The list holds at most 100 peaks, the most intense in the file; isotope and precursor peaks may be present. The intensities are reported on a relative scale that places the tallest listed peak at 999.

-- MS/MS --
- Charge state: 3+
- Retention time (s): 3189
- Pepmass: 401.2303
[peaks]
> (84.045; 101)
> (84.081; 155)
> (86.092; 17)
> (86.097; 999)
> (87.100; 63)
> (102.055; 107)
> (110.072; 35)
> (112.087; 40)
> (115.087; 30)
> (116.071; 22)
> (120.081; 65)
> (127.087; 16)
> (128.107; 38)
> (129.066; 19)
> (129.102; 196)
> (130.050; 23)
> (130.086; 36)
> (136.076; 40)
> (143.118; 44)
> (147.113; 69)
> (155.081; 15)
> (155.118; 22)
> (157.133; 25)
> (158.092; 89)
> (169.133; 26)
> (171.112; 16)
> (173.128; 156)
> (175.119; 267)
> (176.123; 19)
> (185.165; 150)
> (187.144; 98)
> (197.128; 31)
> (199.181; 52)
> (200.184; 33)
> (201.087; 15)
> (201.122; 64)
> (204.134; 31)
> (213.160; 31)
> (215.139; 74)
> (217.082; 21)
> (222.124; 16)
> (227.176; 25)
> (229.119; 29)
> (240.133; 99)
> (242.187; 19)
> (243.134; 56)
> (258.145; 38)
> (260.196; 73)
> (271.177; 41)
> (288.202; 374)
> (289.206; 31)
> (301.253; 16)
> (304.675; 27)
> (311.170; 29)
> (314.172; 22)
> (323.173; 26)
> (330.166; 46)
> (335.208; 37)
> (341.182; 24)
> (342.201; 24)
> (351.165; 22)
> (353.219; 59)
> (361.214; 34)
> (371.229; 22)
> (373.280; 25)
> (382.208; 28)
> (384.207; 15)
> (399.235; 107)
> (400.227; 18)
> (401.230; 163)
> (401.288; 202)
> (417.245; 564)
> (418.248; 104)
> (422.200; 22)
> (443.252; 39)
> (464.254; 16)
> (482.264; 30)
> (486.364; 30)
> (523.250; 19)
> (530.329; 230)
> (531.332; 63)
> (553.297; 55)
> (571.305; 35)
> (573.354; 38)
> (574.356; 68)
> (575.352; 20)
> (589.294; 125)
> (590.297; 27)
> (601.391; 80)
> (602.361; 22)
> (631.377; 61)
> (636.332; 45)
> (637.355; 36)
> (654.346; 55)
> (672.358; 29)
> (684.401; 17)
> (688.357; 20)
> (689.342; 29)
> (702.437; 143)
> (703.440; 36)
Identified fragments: 175.119 = y1 | 288.202 = y2 | 417.245 = y3 | 530.329 = y4 | 631.377 = y5 | 258.145 = b2 | 371.229 = b3 | 571.305 = b5 | 672.358 = b6 | 158.092 = y1-NH3 | 271.177 = y2-NH3 | 399.235 = y3-H2O | 684.401 = y6-H2O | 240.133 = b2-H2O | 353.219 = b3-H2O | 482.264 = b4-H2O | 553.297 = b5-H2O | 654.346 = b6-H2O | 102.055 = a1 | 401.230 = prec^3 | 187.144 = int(TI-CO) | 197.128 = int(TI-H2O) | 201.087 = int(EA) | 215.139 = int(TI) | 242.187 = int(KI) | 243.134 = int(IE) | 314.172 = int(IEA) | 84.045 = E-H2O immonium | 84.081 = K-NH3 immonium | 86.097 = L/I immonium | 112.087 = R-NH3 immonium | 87.100 = L/I immonium isotope | 176.123 = y1 isotope | 289.206 = y2 isotope | 418.248 = y3 isotope | 531.332 = y4 isotope
Interpretation: EKIEATIELR
Certainty: near certain, 99%
Molecular formula: C52H92N14O18
Precursor mass error: -1.9 ppm
Cleavages seen: 7 of 9
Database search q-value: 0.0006
Neutral mass: 1200.669 Da

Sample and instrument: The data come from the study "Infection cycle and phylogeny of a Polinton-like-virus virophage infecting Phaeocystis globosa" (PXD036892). Sample details: method: Q Exactive HF. The peptides come from proteins digested with trypsin. The data were collected using HCD fragmentation.